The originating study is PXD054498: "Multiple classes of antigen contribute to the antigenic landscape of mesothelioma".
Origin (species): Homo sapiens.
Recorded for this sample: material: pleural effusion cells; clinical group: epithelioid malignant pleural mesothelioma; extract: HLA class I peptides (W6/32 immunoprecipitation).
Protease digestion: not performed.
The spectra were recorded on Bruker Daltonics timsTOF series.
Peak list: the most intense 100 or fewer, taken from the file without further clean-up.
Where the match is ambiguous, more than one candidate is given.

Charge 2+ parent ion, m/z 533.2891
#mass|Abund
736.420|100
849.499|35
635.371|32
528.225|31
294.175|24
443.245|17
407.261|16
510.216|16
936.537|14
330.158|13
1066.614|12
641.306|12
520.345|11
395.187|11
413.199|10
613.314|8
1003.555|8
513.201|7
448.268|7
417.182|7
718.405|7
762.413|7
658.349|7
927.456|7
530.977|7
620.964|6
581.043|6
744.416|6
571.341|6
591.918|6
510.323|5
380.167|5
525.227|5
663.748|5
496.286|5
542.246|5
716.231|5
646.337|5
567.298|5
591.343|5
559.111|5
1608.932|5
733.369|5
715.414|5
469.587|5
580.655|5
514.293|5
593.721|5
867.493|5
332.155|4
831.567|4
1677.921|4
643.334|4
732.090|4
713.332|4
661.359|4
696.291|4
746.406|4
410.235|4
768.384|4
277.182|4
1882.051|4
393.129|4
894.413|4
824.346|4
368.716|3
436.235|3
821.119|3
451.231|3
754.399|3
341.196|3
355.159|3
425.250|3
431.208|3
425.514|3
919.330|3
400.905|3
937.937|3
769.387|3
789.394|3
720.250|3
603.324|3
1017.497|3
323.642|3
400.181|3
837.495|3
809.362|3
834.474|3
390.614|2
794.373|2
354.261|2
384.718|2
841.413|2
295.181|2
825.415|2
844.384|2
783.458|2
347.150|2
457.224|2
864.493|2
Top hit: ESITDIIKF
Reliability: secure, 99%
Could also be: n/a
PTMs: none | Elemental formula: C49H80N10O16 | Precursor mass error: -11.0 ppm | Protein match: Pre-mRNA-splicing factor 18 (PRPF18, Q99633) | Protein positions: 248-256 | Organism: Homo sapiens | Observed mass: 1064.564 Da
Fragment matches:
  736.42 y6
  849.50 y7
  635.37 y5
  528.23 b5-H2O
  294.18 y2
  443.25 ITDI internal
  407.26 y3
  936.54 y8
  330.16 b3
  641.31 b6-H2O
  520.35 y4
  413.20 b4-H2O
  718.41 y6-H2O
  368.72 y6++
  754.40 b7-H2O
  425.25 y7++
  431.21 b4
  295.18 y2 isotope